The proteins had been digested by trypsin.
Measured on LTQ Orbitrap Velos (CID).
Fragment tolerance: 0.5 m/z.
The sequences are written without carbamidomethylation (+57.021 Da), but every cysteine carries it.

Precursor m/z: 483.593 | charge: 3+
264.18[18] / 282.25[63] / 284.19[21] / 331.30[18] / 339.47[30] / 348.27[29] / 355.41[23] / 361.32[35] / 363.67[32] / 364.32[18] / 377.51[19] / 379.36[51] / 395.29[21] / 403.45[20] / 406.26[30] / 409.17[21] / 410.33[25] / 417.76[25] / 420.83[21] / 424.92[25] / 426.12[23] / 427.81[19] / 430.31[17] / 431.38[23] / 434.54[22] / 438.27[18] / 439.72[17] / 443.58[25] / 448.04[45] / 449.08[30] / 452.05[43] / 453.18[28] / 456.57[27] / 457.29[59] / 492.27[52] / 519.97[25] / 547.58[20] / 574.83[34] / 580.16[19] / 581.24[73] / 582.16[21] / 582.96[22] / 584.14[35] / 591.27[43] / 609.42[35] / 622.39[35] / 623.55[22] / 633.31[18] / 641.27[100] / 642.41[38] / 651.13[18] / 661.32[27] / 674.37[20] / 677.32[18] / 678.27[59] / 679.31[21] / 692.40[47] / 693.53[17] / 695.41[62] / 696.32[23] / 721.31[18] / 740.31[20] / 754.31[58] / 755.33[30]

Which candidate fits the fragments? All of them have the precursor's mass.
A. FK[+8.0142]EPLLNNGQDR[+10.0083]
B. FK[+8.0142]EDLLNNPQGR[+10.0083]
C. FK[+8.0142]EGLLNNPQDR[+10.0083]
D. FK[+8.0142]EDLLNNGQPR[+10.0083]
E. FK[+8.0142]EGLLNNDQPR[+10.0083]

Choice D, FK[+8.0142]EDLLNNGQPR[+10.0083].

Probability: 99%
Annotation: 282.25 is y2 | 284.19 is b2 | 348.27 is y6^2 | 410.33 is y3 | 581.24 is y5 | 582.16 is y5 iso1 | 584.14 is b10^2 | 641.27 is b5 | 642.41 is b5 iso1 | 695.41 is y6 | 696.32 is y6 iso1 | 754.31 is b6 | 755.33 is b6 iso1